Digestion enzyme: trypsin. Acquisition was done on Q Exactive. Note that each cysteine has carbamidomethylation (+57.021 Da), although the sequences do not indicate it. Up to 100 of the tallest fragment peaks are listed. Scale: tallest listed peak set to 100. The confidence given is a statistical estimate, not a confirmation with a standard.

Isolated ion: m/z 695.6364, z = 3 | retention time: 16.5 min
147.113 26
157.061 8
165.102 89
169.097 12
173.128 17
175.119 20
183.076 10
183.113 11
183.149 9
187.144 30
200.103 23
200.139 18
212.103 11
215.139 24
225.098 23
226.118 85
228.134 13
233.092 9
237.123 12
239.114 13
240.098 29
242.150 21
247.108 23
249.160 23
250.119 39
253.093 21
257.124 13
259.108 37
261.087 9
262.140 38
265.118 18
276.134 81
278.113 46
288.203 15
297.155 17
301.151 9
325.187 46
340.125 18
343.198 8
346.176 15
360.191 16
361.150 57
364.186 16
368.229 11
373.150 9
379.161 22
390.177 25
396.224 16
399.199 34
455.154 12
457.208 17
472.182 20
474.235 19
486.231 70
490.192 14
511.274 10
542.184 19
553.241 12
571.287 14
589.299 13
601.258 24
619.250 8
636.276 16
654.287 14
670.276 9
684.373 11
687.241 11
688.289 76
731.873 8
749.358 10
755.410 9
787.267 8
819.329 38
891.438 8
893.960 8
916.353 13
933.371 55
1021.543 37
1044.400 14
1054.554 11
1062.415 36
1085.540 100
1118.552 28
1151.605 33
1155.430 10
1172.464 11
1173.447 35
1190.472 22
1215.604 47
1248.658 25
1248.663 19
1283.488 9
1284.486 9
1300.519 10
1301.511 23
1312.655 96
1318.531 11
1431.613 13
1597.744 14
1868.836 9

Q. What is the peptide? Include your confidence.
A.
1) FQNYTLQQENMSDSHDK [almost certain, 99%]

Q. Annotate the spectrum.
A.
- y1+, 147.113
- y3++, 200.103
- b2-NH3+, 259.108
- y2+, 262.140
- b2+, 276.134
- internal-TLQ-H2O, 325.187
- internal-DSH, 340.125
- internal-TLQ, 343.198
- internal-NYT-H2O, 361.150
- b3-NH3+, 373.150
- internal-NYT, 379.161
- b3+, 390.177
- y3+, 399.199
- internal-DSHD, 455.154
- y4+, 486.231
- b4+, 553.241
- y5+, 601.258
- b5-H2O+, 636.276
- b5+, 654.287
- y6-H2O+, 670.276
- y6+, 688.289
- b6-H2O+, 749.358
- y7+, 819.329
- y8-NH3+, 916.353
- y8+, 933.371
- y9-H2O+, 1044.400
- y9+, 1062.415
- y10-H2O+, 1172.464
- y10-NH3+, 1173.447
- y10+, 1190.472
- y11-H2O+, 1300.519
- y11-NH3+, 1301.511
- y11+, 1318.531
- y12+, 1431.613

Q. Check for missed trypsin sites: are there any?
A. Missed sites: 0.

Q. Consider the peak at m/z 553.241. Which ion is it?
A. The peak at m/z 553.241 is assigned to b4+, which represents the first 4 residues (FQNY), charge 1+.

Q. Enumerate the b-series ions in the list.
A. b2, b3, b4 and b5.

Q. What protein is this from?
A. 30S ribosomal protein S9, putative (PF3D7_1413400, Q8ILW1), residues 383 to 399.